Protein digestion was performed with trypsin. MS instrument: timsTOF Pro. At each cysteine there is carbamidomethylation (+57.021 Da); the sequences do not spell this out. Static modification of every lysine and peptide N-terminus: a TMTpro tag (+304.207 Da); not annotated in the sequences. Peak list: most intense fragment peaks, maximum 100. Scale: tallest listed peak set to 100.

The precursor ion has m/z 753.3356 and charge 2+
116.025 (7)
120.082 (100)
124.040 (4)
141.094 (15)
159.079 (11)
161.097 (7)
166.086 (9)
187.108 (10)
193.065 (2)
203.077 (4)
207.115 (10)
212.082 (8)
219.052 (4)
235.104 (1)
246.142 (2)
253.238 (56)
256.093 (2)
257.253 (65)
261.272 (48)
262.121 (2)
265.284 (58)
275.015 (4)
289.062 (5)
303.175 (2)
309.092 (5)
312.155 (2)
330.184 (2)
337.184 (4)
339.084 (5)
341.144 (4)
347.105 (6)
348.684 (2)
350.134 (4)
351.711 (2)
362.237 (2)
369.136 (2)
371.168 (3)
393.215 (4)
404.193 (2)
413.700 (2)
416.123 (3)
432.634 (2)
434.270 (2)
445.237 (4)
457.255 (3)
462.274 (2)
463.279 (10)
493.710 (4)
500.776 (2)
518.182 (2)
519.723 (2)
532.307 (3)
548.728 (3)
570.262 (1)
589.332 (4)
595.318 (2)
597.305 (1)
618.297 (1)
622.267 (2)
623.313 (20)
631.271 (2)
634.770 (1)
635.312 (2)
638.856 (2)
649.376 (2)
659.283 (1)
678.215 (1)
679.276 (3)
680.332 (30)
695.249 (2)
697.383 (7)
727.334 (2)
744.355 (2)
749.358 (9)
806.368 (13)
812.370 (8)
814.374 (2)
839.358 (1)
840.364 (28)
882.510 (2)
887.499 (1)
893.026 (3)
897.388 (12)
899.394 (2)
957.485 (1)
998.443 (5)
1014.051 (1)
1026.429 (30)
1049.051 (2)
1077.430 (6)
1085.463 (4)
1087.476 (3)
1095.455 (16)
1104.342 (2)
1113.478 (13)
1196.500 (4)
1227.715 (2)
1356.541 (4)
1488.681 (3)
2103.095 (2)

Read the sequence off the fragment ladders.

In neutral form, the 2+ precursor at m/z 753.3356 has a mass of 1504.657 Da.

b series, N-terminal residue first, counted from a proton (1.007):
b1 362.237: +361.230 = G with the terminal +304.21
b2 463.279: +101.042 = T
b3 623.313: +160.034 = C(+57.02)
b4 680.332: +57.019 = G
b5 840.364: +160.032 = C(+57.02)
b6 897.388: +57.024 = G
b7 1026.429: +129.041 = E
b8 1113.478: +87.049 = S
Gap between the last b ion and the whole peptide (MH+, less water): 374.18 = an unassigned stretch

That gives GTCGCGES<gap 374.18>; these steps do not settle the rest.

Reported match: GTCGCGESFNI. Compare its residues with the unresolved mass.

- FNI: calculated 374.195, observed 374.18
Whole peptide: calculated 1504.661 Da, measured 1504.657.

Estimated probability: 99%
Ion assignments: y2 (246.142) | y3 (393.215) | b1 (362.237) | b2 (463.279) | b3 (623.313) | b4 (680.332) | b5 (840.364) | b6 (897.388) | b7 (1026.429) | b8 (1113.478) | b8-18 (1095.455) | b10-18 (1356.541) | a3 (595.318) | a5 (812.370) | a8 (1085.463) | immonium F (120.082)